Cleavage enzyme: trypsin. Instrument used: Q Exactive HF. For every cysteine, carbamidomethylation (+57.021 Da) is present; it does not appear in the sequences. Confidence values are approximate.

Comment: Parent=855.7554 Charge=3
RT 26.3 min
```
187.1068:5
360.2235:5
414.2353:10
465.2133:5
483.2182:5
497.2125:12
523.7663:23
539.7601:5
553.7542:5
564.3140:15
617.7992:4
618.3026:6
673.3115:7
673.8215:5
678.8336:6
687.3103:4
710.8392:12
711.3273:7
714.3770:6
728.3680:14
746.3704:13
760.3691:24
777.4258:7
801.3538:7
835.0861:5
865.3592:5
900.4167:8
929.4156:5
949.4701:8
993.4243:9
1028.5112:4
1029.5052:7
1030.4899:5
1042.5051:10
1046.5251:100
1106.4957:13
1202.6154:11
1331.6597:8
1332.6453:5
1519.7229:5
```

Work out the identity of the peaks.
187.1068: b2, 360.2235: y3, 414.2353: int(KEGV), 483.2182: int(PGDNV), 497.2125: b8^2, 523.7663: y10^2, 553.7542: b9^2, 564.3140: y5, 617.7992: b10^2, 618.3026: b10^2 iso1, 673.3115: b11-H2O^2, 710.8392: b12^2, 760.3691: b13^2, 777.4258: y7, 865.3592: b7, 929.4156: b8-CH4SO, 949.4701: y9, 993.4243: b8, 1028.5112: y10-H2O, 1029.5052: y10-NH3, 1042.5051: b9-CH4SO, 1046.5251: y10, 1106.4957: b9, 1202.6154: y12, 1331.6597: y13, 1519.7229: b13

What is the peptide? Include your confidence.
SVEM[+15.9949]HHQQLKEGVPGDNVGFNVK, probability 99%